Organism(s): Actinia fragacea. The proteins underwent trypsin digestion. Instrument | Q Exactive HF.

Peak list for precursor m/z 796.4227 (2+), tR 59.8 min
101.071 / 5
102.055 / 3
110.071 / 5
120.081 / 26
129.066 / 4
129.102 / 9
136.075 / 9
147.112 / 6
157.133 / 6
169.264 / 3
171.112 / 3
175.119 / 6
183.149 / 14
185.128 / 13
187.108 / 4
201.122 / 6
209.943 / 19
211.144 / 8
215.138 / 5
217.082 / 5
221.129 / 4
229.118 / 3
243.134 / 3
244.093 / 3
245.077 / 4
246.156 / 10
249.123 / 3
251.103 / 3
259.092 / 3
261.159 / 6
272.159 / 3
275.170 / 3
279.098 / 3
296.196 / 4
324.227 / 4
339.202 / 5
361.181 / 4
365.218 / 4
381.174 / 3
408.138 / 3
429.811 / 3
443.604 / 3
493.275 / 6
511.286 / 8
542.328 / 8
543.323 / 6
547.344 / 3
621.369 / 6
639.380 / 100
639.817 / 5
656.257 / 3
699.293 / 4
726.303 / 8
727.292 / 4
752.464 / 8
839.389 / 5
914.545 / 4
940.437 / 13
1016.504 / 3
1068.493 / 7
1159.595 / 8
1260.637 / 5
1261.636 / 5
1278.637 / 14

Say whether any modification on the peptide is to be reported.
No, none.

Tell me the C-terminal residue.
That is lysine (K).

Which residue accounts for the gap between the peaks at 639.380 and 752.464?
Peak-to-peak difference 113.084; matches leucine or isoleucine (L/I), residue mass 113.084.

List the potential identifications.
1. IAFTDEYIPPGLQK, high, 99%

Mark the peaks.
Q immonium = 101.071, E immonium = 102.055, F immonium = 120.081, y1-H2O = 129.102, Y immonium = 136.075, y1 = 147.112, a2 = 157.133, internal-GL = 171.112, internal-IP-CO = 183.149, b2 = 185.128, internal-IP = 211.144, internal-TD = 217.082, internal-FT-CO = 221.129, internal-DE = 245.077, internal-FT = 249.123, y2 = 275.170, internal-IPPG = 365.218, internal-DEY = 408.138, internal-PPGLQ = 493.275, y5 = 542.328, y6 = 639.380, y7 = 752.464, y10 = 1159.595, y11 = 1260.637, y11+i = 1261.636

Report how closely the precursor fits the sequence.
Computed m/z 796.4220, giving +0.9 ppm error.